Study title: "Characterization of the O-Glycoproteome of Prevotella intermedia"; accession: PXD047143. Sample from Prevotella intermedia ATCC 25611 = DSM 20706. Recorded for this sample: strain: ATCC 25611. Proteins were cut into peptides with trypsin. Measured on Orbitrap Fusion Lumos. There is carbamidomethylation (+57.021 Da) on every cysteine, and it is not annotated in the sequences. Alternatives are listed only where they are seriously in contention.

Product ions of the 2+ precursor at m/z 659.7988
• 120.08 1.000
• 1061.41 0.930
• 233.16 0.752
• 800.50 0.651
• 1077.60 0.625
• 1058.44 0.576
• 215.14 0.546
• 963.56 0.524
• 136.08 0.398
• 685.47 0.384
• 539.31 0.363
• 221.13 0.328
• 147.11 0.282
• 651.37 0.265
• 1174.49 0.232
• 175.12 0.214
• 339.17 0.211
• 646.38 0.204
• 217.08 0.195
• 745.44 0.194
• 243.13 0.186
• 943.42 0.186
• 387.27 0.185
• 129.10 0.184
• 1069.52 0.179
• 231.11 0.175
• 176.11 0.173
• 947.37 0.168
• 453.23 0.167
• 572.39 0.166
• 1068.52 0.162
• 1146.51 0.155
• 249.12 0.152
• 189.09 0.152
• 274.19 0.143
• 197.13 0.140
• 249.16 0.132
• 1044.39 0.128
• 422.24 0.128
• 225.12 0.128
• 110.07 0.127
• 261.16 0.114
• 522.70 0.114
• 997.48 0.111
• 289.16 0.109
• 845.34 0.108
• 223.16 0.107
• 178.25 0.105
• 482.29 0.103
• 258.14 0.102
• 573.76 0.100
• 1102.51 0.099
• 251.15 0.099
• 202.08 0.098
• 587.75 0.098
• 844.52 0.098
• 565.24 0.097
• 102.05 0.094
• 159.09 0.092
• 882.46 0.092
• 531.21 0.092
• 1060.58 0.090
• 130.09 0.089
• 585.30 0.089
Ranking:
1. FIDNEDYFQK [75%]
2. another sequence or form [25%]
Neutral mass: 1317.583 Da
Assignments: imm. E 102.05; imm. F 120.08; y1-H2O 129.10; y1-NH3 130.09; imm. Y 136.08; y1 147.11; a2 233.16; y2-NH3 258.14; b2 261.16; y3 422.24; y4 585.30; y7 943.42; y8 1058.44